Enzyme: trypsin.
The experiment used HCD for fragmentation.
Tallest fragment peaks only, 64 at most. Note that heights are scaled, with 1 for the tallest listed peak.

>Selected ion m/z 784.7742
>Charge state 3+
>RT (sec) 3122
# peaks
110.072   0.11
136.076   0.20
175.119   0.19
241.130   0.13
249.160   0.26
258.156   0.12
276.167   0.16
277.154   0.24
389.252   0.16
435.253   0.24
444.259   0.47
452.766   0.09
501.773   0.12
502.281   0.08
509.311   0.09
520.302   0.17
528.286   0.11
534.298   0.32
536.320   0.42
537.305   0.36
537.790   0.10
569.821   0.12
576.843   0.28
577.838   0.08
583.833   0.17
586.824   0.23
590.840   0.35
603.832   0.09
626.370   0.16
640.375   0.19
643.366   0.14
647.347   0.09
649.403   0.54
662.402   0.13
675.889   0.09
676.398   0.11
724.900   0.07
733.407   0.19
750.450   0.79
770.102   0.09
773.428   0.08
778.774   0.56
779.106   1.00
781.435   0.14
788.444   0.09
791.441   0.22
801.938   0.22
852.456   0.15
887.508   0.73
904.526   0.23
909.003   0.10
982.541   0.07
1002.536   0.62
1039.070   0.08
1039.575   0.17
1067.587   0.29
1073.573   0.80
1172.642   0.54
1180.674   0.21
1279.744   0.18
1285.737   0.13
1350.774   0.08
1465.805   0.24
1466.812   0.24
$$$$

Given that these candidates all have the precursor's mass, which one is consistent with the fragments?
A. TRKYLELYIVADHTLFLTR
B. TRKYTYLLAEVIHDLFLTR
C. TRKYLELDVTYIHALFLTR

Choice A, TRKYLELYIVADHTLFLTR.

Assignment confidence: 99%
Fragment ions: 110.07: immonium H, 136.08: immonium Y, 175.12: y1, 241.13: b2-NH3, 249.16: int YL-CO, 258.16: b2, 276.17: y2, 277.15: int YL, 389.25: y3, 435.25: y7-H2O^2+, 444.26: y7^2+, 452.77: b7^2+, 501.77: y8^2+, 528.29: y9-H2O^2+, 534.30: b8^2+, 536.32: y4, 586.82: y10^2+, 590.84: b9^2+, 640.38: b10^2+, 643.37: y11^2+, 649.40: y5, 662.40: b5, 675.89: b11^2+, 724.90: y12^2+, 733.41: b12^2+, 750.45: y6, 773.43: b6-H2O, 778.77: precursor-H2O^3+, 779.11: precursor-NH3^3+, 781.44: y13^2+, 791.44: b6, 801.94: b13^2+, 852.46: b14^2+, 887.51: y7, 904.53: b7, 909.00: b15^2+, 982.54: b16^2+, 1002.54: y8, 1039.07: b17^2+, 1039.58: y17-NH3^2+, 1067.59: b8, 1073.57: y9, 1172.64: y10, 1180.67: b9, 1279.74: b10, 1285.74: y11, 1350.77: b11, 1465.81: b12, 1466.81: b12 M+1